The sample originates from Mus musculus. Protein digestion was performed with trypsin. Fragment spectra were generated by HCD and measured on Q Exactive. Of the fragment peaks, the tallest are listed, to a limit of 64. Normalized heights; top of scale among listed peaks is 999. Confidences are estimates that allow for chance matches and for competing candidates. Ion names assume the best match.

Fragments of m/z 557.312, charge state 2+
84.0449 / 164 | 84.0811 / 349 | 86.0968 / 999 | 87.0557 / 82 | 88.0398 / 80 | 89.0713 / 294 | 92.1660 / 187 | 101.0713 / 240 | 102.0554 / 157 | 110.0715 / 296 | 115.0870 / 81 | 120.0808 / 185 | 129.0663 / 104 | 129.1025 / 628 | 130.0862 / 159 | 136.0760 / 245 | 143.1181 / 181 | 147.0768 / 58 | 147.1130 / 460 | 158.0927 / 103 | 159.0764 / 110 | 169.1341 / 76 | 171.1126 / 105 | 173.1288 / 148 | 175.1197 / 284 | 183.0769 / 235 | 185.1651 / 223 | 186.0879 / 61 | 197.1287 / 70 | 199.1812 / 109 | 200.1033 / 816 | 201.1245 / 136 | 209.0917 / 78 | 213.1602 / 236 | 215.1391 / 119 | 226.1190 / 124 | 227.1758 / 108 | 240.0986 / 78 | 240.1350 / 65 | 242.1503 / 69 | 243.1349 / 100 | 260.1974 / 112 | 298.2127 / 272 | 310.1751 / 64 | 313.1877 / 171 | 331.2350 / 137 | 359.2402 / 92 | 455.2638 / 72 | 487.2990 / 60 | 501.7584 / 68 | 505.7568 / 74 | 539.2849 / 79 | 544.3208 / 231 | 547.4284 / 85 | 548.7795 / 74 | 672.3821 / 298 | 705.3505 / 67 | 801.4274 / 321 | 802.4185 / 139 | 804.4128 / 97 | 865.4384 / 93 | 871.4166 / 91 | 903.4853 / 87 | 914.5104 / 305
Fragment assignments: y1 175.1197 | y3 359.2402 | y5 487.2990 | y6 544.3208 | y7 672.3821 | y8 801.4274 | y9 914.5104 | b2 200.1033 | b3 313.1877 | y1-NH3 158.0927 | b2-NH3 183.0769 | GGA internal 186.0879 | imm(E-H2O) 84.0449 | imm(L/I) 86.0968 | imm(Q) 101.0713 | imm(E) 102.0554
Rank 1: AQLEQGGAALR (confidence 0.99)
Theoretical neutral mass: 1112.5938 Da; Explained intensity: 39%; Protein: Coiled-coil and C2 domain-containing protein 1A (Cc2d1a, Q8K1A6); Residues: 884-894; Protein's organism: Mus musculus; Neutral mass: 1112.609 Da; Order not shown by the fragments: A1-Q2, G7-A8, A9-L10